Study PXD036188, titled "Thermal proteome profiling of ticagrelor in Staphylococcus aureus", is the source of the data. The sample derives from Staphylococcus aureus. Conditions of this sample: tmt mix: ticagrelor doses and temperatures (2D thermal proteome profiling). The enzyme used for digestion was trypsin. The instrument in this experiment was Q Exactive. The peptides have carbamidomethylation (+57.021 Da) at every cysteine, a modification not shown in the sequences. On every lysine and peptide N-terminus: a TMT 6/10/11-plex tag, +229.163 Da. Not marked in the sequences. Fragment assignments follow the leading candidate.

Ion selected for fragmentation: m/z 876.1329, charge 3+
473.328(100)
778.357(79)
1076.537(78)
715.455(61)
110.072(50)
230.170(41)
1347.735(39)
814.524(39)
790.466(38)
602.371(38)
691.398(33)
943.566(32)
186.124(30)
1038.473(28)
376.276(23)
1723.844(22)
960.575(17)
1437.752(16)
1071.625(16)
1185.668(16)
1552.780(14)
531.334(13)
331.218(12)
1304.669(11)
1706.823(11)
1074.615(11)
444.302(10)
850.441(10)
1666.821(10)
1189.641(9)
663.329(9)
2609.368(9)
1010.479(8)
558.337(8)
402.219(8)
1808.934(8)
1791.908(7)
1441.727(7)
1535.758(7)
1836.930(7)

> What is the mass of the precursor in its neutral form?
That works out to 2625.377 Da: (m/z − 1.00728) × 3.

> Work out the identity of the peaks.
- 110.072: imm. H
- 230.170: cleaved tag
- 331.218: b1+
- 376.276: y1+
- 444.302: b2+
- 473.328: y2+
- 531.334: b3+
- 602.371: b4+
- 691.398: y3+
- 715.455: b5+
- 790.466: y4+
- 814.524: b6+
- 943.566: b7+
- 960.575: y6+
- 1071.625: b8+
- 1074.615: y7+
- 1185.668: b9+
- 1189.641: y8+
- 1304.669: y9+
- 1437.752: b11+
- 1441.727: y10+
- 1535.758: b12-NH3+
- 1552.780: b12+
- 1666.821: b13+
- 1706.823: b14-NH3+
- 1723.844: b14+
- 1808.934: a15+
- 1836.930: b15+

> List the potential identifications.
TLSAIVEQNHDDNGIVW(diox)PK, very likely

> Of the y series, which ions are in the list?
y1, y2, y3, y4, y6, y7, y8, y9 and y10.

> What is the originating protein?
Proline--tRNA ligase (proS, Q99UK9), residues 447 to 465.